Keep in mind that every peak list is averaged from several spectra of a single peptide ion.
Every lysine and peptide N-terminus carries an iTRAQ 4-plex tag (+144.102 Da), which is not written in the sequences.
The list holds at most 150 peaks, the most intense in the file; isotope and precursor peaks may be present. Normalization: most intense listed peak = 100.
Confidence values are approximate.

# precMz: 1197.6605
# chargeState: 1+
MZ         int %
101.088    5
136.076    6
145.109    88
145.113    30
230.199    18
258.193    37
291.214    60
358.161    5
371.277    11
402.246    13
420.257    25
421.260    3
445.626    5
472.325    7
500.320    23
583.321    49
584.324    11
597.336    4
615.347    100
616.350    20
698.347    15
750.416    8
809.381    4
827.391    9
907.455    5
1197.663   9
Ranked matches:
1) LLEDYEK, confident, 99%
PTMs: only the fixed ones
Chemical formula: C49[13C]6H88N10[15N]2O17
Calculated mass: 1196.6532 Da
Explained intensity: 92%
Species: Plasmodium falciparum
Annotated peaks:
y1: 291.214
y2: 420.257
y3: 583.321
y4: 698.347
y5: 827.391
b1: 258.193
b2: 371.277
b3: 500.320
b4: 615.347
b6: 907.455
y2-H2O: 402.246
y5-H2O: 809.381
b4-H2O: 597.336
a1: 230.199
a3: 472.325
p: 1197.663
int(LED): 358.161
Y immonium: 136.076
whole tag: 145.109
y2 iso1: 421.260
y3 iso1: 584.324
b4 iso1: 616.350

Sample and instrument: The specimen is from Plasmodium falciparum. For these spectra the fragmentation method was HCD.